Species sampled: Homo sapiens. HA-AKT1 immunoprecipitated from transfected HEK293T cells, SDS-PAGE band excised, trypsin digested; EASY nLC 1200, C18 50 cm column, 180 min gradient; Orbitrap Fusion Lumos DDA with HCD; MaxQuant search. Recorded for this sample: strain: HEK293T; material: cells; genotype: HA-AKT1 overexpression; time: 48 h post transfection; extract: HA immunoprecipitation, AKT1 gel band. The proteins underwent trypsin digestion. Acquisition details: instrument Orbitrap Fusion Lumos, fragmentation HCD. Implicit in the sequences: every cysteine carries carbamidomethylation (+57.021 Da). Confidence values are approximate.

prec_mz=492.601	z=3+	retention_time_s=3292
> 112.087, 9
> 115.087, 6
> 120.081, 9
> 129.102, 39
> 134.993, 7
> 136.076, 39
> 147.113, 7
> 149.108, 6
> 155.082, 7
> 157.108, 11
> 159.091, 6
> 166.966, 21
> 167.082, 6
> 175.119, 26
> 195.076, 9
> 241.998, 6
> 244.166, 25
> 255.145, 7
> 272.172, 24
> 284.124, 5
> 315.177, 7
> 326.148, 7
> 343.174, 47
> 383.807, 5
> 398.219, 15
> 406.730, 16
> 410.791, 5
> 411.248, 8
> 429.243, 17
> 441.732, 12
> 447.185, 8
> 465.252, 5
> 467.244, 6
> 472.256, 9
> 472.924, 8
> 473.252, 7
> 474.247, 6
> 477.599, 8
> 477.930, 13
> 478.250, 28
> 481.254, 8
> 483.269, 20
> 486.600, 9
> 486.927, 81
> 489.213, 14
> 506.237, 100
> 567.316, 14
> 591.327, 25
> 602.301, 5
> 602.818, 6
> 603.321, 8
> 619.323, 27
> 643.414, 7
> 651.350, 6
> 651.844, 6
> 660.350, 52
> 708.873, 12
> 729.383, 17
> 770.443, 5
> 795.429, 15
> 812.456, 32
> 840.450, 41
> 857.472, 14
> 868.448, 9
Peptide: RGEYIKN(deam)WRPR
Assignment confidence: 60%
Neutral mass: 1474.781 Da
Fragment ions:
y1 175.119
y2 272.172
y5 729.383
y6 857.472
y6++ 429.243
y8++ 567.316
y10++ 660.350
b3 343.174
b4 506.237
b5 619.323
b9++ 602.818
b10++ 651.350
y1-H2O 157.108
y2-NH3 255.145
y3-NH3 411.248
y6-NH3 840.450
b3-NH3 326.148
b4-NH3 489.213
b5-NH3 602.301
a3 315.177
a5 591.327
p-H2O+++ 486.600
p-NH3+++ 486.927
immonium R-NH3 112.087
immonium Y 136.076
immonium W 159.091
b9++ 13C 603.321